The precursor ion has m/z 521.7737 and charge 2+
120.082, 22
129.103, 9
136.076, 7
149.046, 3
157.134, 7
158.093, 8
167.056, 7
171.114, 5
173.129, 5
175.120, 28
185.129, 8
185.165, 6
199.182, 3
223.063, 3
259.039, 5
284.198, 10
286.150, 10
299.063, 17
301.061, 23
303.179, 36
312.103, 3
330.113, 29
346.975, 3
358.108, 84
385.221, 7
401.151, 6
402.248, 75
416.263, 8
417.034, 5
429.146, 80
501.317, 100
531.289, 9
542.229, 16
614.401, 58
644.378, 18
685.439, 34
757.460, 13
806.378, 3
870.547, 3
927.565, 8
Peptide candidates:
#1 C[Pyro-carbamidomethyl]DVALVVGAR (confidence 0.75)
Fragment matches: 175.120 -> y1, 303.179 -> y3, 402.248 -> y4, 501.317 -> y5, 614.401 -> y6, 685.439 -> y7, 259.039 -> b2, 358.108 -> b3, 429.146 -> b4, 542.229 -> b5, 158.093 -> y1-17, 286.150 -> y3-17, 385.221 -> y4-17, 330.113 -> a3, 401.151 -> a4, 157.134 -> int AL-28, 171.114 -> int VA, 185.129 -> int AL, 284.198 -> int VAL

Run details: Sample from Arabidopsis thaliana. The sample: strain: Col-0; genotype: wild type; material: seedlings (cotyledons); treatment: none (no lincomycin); time: 6 days after sowing; extract: soluble protein fraction. Proteolysis: trypsin. Acquisition was done on Q Exactive.